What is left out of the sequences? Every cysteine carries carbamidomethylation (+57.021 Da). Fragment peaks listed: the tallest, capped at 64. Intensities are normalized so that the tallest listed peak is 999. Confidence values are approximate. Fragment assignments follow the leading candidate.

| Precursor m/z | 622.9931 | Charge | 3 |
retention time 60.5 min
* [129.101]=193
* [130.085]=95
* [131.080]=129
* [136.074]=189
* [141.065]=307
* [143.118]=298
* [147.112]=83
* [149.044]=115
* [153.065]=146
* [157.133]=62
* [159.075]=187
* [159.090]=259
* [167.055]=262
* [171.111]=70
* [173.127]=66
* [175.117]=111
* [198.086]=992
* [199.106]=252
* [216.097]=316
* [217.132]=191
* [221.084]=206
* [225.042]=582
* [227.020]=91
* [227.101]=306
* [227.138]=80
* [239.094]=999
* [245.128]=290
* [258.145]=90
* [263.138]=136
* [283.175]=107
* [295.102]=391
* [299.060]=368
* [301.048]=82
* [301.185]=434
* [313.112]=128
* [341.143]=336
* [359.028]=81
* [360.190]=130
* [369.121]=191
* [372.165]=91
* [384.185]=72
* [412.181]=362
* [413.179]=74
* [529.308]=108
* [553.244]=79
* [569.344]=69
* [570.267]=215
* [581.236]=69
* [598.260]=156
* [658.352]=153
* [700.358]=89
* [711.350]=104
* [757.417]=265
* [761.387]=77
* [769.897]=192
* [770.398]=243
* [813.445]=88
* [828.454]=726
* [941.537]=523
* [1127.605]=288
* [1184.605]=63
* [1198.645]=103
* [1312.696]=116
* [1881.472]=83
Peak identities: y1-H2O = 129.101 | y1-NH3 = 130.085 | a2 = 131.080 | b2-H2O = 141.065 | y1 = 147.112 | b2 = 159.075 | imm. W = 159.090 | b3-H2O = 198.086 | b3 = 216.097 | y2-H2O = 258.145 | internal PEN = 341.143 | internal NAW = 372.165 | internal PENA = 412.181 | y4 = 529.308 | internal PENAW = 598.260 | y5 = 658.352 | y6 = 757.417 | y13-NH3++ = 761.387 | y13++ = 769.897 | y13++ M+1 = 770.398 | y7 = 828.454 | y8 = 941.537 | y9 = 1127.605 | y10 = 1198.645 | y11 = 1312.696
First choice: ASGLPENAWIAVERPEK
Conf.: 99%
Close rivals: none in contention
Theoretical neutral mass: 1865.9636 Da; Precursor mass error: -3.3 ppm; Intensity explained: 46%; Measured neutral mass: 1865.957 Da; Stretches of unproven order: A1-S2, P5-E6, R14-E16

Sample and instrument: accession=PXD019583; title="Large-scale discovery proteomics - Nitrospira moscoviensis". Species sampled: Nitrospira moscoviensis. Recorded for this sample: run type: fraction series; strain: M-1; genome: NZ_CP011801.1; material: cells; medium: NOB mineral salts medium with nitrite; setting: membrane bioreactor, steady state; extract: soluble protein fraction, high pH reversed-phase fractionated; fraction: high pH fraction 4. The digesting enzyme was trypsin. The mass spectrometer was Q Exactive.